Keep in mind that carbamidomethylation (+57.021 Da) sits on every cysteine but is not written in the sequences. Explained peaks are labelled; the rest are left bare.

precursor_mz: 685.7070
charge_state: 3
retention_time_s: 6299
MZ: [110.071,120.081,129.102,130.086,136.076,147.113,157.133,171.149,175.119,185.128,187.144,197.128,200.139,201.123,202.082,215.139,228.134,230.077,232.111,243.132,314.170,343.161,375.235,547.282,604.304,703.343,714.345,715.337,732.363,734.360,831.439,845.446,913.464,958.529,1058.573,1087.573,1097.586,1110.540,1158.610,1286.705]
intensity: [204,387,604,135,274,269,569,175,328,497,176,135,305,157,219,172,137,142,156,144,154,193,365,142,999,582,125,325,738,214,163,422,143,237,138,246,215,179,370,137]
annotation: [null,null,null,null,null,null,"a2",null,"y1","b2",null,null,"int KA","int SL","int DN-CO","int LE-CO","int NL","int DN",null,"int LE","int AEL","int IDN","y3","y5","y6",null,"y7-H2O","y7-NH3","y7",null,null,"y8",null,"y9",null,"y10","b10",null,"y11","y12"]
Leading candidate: LAIDNLEKAELLQGGDSLR
Estimated probability: 99%
Mods: none; Formula: C88H151N25O31; Matched intensity: 65%; Bond coverage: 11 of 18; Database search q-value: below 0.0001; Protein match: Vesicle transport protein SEC20 (Bnip1, Q6QD59); Position in protein: 104-122; Organism: Mus musculus; Measured neutral mass: 2054.099 Da

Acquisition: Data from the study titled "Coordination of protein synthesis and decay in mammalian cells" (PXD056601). Species of origin: Mus musculus. The proteins were cleaved with trypsin. For these measurements the instrument was Orbitrap Exploris 480 and fragmentation was done by HCD.